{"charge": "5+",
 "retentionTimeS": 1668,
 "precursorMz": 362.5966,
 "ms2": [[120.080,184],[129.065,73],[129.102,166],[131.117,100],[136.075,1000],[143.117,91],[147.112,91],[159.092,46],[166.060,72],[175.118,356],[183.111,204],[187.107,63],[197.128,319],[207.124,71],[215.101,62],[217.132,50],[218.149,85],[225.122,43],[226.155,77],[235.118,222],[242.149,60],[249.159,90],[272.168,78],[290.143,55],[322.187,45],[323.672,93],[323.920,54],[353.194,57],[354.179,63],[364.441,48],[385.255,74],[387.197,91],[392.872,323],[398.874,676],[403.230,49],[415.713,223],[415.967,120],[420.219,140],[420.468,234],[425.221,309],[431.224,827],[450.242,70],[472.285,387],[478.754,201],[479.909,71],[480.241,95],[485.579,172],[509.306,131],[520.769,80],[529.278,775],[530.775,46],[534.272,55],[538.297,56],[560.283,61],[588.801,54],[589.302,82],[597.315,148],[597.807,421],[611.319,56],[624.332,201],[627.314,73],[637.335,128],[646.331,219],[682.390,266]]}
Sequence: LQLYPHTYRPHLDR
Estimated probability: 99%
Alternatives: none
Theoretical neutral mass: 1807.9482 Da
Share of listed intensity explained: 49%
Cleavages seen: 10 of 13
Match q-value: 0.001
Precursor neutral mass: 1807.947 Da
Fragment assignments: imm(Y) (136.075); y(10)+++ (431.224); y(8)++ (529.278); y(9)+++ (398.874); y(9)++ (597.807); y(1) (175.118); PH internal (235.118); y(10)++ (646.331); y(7)++ (478.754); y(11)+++ (485.579); y(5) (637.335); y(8)-NH3++ (520.769); PH-CO internal (207.124); b(2) (242.149); y(2) (290.143); y(9)-H2O++ (588.801); y(3) (403.230); b(2)-NH3 (225.122)

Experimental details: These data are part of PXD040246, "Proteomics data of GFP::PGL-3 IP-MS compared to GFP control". The sample was taken from Caenorhabditis elegans. Sample conditions: material: embryos; treatment: heat stress (26 °C); extract: GFP-Trap immunoprecipitation. Protease: trypsin. Instrument: Orbitrap Exploris 480 (fragmentation by HCD).